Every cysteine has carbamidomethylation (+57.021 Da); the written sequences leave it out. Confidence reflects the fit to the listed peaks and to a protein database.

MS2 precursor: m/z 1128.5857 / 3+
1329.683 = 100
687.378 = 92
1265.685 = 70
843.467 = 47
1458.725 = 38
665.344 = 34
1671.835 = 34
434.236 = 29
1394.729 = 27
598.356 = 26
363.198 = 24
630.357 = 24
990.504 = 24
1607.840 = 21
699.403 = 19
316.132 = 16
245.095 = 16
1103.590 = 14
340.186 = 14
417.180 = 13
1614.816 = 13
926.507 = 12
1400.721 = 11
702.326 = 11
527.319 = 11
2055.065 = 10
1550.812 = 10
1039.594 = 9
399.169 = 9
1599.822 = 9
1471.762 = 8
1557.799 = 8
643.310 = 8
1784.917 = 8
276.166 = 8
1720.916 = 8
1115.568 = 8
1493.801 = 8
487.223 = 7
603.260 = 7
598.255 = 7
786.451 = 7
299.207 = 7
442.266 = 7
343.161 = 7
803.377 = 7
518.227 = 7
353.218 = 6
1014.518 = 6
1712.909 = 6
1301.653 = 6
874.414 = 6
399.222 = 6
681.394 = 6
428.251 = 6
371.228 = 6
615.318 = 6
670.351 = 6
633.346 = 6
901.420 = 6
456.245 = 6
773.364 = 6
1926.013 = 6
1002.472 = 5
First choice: AKELGVTPM[Oxidation]ATWVAGALGGVEPEIM[Oxidation]GVGPVASTR (prob. 99%)
Formula: C148H243N39O47S2
Precursor error: +2.6 ppm
Backbone bonds with an ion: 22 of 33
Residues the ladder does not order: A1-L4, G5-V6, P8-T11, G15-A16, P22-E23, P29-V30, T33-R34
Interpreted peaks: 245.095: internal PM[Oxidation], 276.166: y2, 316.132: internal PM[Oxidation]A, 340.186: internal PEI, 343.161: internal GGVE, 353.218: internal VGPV, 363.198: y3, 371.228: internal KEL, 399.222: internal ELGV, 417.180: internal TPM[Oxidation]A, 428.251: internal KELG, 434.236: y4, 442.266: b4, 456.245: internal PVAST, 487.223: internal PEIM[Oxidation], 598.356: b6, 603.260: internal PM[Oxidation]ATW, 630.357: y6, 633.346: y13-CH4SO(2+), 643.310: internal PEIM[Oxidation]GV, 665.344: y13(2+), 670.351: y7-NH3, 681.394: b7-H2O, 687.378: y7, 699.403: b7, 702.326: internal PM[Oxidation]ATWV, 786.451: y8, 843.467: y9, 926.507: y10-CH4SO, 990.504: y10, 1039.594: y11-CH4SO, 1103.590: y11, 1115.568: b11, 1265.685: y13-CH4SO, 1301.653: b12, 1329.683: y13, 1394.729: y14-CH4SO, 1400.721: b13, 1458.725: y14, 1471.762: b14, 1493.801: y15-CH4SO, 1550.812: y16-CH4SO, 1557.799: y15, 1599.822: b16, 1607.840: y17-CH4SO, 1614.816: y16, 1671.835: y17, 1712.909: b17, 1720.916: y18-CH4SO, 1784.917: y18, 1926.013: b20, 2055.065: b21

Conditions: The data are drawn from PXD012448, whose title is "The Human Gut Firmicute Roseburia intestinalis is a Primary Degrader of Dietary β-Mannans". organism=Roseburia intestinalis L1-82. Conditions of this sample: strain: L1-82; genome: PRJNA30005; medium: YCFA with 0.5% acetylated galactoglucomannan; time: mid-exponential phase. Protein cleavage by trypsin. Fragmentation was carried out by HCD, with Q Exactive as the instrument.